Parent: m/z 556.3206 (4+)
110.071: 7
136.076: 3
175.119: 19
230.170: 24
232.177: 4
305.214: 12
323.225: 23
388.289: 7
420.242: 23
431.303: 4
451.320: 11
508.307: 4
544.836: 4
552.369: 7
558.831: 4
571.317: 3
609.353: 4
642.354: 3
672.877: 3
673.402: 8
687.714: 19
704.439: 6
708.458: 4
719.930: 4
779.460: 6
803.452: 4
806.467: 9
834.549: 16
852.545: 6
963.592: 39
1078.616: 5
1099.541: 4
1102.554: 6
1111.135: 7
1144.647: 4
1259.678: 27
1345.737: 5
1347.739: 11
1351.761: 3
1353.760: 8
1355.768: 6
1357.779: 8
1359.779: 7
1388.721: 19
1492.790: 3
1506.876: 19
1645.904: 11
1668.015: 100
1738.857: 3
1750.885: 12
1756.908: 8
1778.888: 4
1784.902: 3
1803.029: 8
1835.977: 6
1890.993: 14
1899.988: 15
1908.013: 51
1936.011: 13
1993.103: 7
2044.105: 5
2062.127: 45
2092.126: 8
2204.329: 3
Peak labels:
175.12  y1
834.55  y4
963.59  y5
1078.62  y6
1803.03  y9
420.24  b1
852.55  b2
508.31  b3++
1144.65  b4
1259.68  b5
1388.72  b6
704.44  y3-NH3
136.08  Y immonium
305.21  tag ion
Candidate sequences:
1) [TMTpro]-N[Deamidated]K[TMTpro]YEDEINK[TMTpro]R (confidence 99%)
Modified residues: a TMTpro tag on the N-terminus, deamidation on N1, a TMTpro tag on K2 and a TMTpro tag on K9
Molecular formula: C79[13C]21H163N19[15N]6O30
Matched intensity: 26%
Bond coverage: 7 of 9
Observed mass: 2221.253 Da
Residues the ladder does not order: I7-K9

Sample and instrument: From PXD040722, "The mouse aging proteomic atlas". Organism(s): Mus musculus. Sample details: strain: C57BL/6J; genotype: wild type; mixed in run: ages 6, 15, 24 and 30 months. The digest was prepared with trypsin. Mass spectrometer: Orbitrap Fusion Lumos.